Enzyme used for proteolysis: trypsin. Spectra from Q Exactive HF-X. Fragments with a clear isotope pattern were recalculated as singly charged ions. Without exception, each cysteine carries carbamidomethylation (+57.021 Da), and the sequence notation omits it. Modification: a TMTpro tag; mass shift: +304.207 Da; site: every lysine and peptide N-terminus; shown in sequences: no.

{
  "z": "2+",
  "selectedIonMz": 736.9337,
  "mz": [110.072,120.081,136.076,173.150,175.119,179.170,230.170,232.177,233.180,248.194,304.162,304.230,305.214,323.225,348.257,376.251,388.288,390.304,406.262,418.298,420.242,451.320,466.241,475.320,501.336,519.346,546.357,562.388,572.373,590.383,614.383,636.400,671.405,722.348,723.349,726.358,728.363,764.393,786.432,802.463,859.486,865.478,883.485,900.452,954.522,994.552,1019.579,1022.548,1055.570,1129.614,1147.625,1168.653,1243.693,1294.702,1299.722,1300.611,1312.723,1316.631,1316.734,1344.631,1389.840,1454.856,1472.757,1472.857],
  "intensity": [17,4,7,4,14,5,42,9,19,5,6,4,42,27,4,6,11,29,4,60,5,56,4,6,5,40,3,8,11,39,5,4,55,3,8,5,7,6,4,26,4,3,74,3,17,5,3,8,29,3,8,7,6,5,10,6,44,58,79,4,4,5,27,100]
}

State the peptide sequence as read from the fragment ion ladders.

The precursor sits at m/z 736.9337 with charge 2+, so the neutral mass is 1471.853 Da.

y ions: C-terminus first, starting mass water plus a proton (19.018):
y1 451.320: +432.302 = K(+304.21)
y2 614.383: +163.063 = Y
y3 671.405: +57.022 = G
y4 786.432: +115.027 = D
y5 883.485: +97.053 = P
y6 954.522: +71.037 = A
y7 1055.570: +101.048 = T
From: last y ion; to: whole peptide (MH+); difference: 417.29 = L/I with the terminal +304.21

The b series goes from the N-terminus, and its starting value is a proton (1.007):
b1 418.298: +417.291 = L/I with the terminal +304.21
b2 519.346: +101.048 = T
b3 590.383: +71.037 = A
b5 802.463: +212.080 = possibly D + P (order not shown)
b6 859.486: +57.023 = G
b7 1022.548: +163.062 = Y
MH+ minus water minus the last b ion: 432.30 = K(+304.21)

The peptide comes out as ITAPDGYK, calculated mass 1471.853 Da. The ladders do not distinguish L from I.

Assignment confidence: 0.99
Fragment matches:
* 1472.86 = precursor
* 883.49 = y5
* 418.30 = b1
* 451.32 = y1
* 671.41 = y3
* 305.21 = tag ion
* 519.35 = b2
* 590.38 = b3
* 1055.57 = y7
* 390.30 = a1
* 802.46 = b5
* 954.52 = y6
* 572.37 = b3-H2O
* 1022.55 = b7
* 562.39 = a3
* 136.08 = imm. Y
* 501.34 = b2-H2O
* 994.55 = a7
* 614.38 = y2
* 859.49 = b6
* 786.43 = y4
* 865.48 = y5-H2O